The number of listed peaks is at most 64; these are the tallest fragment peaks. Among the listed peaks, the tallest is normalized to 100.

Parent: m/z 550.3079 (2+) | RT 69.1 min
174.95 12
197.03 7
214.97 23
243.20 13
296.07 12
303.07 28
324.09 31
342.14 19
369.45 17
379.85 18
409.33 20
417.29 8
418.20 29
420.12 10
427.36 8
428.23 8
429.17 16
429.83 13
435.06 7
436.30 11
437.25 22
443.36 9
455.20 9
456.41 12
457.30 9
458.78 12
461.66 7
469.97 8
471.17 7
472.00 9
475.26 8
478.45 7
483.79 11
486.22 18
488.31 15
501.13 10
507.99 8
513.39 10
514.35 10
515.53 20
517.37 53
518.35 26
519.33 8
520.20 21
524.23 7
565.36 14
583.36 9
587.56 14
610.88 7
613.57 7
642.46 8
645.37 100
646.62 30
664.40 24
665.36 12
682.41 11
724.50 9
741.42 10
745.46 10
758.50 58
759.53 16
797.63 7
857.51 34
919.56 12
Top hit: ELVIQVDQR [0.99]
PTMs: none | Calculated monoisotopic mass: 1098.6033 Da | Mass error: -1.9 ppm | Bonds covered: 7 of 8 | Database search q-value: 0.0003 | Precursor neutral mass: 1098.601 Da | Order not shown by the fragments: E1-L2
Fragment matches: y1 = 174.95; y2 = 303.07; y3 = 418.20; y4 = 517.37; y5 = 645.37; y6 = 758.50; y6(2+) = 379.85; y7 = 857.51; b2 = 243.20; b3 = 342.14; b4 = 455.20; b5 = 583.36; b6 = 682.41; b7 = 797.63; y6-NH3 = 741.42; b3-H2O = 324.09; b4-H2O = 437.25; b5-H2O = 565.36; b6-H2O = 664.40; a4 = 427.36; y6 13C = 759.53

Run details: Organisms in this study: Triticum aestivum and [Pennisetum] glaucum subsp. monodii. Sample details: extract: total protein, SDS-PAGE pre-fractionated, in-gel tryptic digest. The peptides result from digestion with trypsin. MS instrument: LTQ Orbitrap Elite | fragmentation: CID. The fragment scans are low resolution (about ±0.5 m/z).